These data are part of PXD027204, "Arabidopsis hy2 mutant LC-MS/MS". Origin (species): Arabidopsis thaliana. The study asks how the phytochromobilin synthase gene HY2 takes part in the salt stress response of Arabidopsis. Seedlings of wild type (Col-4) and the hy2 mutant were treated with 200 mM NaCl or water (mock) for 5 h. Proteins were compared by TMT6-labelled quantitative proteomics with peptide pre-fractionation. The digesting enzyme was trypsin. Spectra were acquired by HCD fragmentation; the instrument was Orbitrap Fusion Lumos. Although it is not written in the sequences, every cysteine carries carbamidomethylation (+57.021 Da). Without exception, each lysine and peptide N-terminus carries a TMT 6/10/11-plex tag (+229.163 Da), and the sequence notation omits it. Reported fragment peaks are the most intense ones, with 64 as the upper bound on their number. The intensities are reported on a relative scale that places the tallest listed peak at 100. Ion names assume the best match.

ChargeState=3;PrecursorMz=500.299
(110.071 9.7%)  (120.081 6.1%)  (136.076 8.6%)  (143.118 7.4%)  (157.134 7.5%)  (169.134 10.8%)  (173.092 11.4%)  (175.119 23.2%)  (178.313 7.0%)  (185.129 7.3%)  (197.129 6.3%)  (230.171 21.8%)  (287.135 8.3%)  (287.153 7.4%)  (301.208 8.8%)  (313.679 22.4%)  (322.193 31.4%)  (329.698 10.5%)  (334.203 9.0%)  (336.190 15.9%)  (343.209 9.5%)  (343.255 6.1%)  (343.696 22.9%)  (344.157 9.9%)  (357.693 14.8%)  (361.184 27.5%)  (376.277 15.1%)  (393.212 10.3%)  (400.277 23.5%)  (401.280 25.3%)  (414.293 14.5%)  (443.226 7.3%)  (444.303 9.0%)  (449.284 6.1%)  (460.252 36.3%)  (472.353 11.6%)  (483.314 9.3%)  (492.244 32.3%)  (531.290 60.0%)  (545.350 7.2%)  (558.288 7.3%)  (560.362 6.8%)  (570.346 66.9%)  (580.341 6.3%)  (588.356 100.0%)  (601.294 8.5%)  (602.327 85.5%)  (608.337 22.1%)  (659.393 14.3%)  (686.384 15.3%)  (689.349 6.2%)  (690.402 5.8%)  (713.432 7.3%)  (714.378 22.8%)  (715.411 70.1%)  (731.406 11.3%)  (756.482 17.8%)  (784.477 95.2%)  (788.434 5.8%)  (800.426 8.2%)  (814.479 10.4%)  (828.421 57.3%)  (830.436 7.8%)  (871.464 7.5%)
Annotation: 175.12 -> y(1) +R, 361.18 -> y(3) +GE, 460.25 -> y(4) +V, 531.29 -> y(5) +A, 602.33 -> y(6) +A, 715.41 -> y(7) +L, 814.48 -> y(8) +V, 301.21 -> b(1) +A, 414.29 -> b(2) +L, 588.36 -> b(4) +SS, 784.48 -> b(6) +PV, 287.14 -> y(2)-17, 344.16 -> y(3)-17, 443.23 -> y(4)-17, 483.31 -> b(3)-18, 570.35 -> b(4)-18, 560.36 -> a(4), 756.48 -> a(6), 157.13 -> int LA-28, 169.13 -> int PV-28, 185.13 -> int LA, 197.13 -> int PV, 230.17 -> intact tag
Top candidate: ALSSPVLAAVGER 99%
Elemental formula: C63[13C]4H116N17[15N]O20 | Monoisotopic mass: 1497.8718 Da | Share of listed intensity explained: 56% | Backbone bonds with an ion: 10 of 12 | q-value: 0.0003 | Precursor neutral mass: 1497.875 Da | Order not shown by the fragments: G11-E12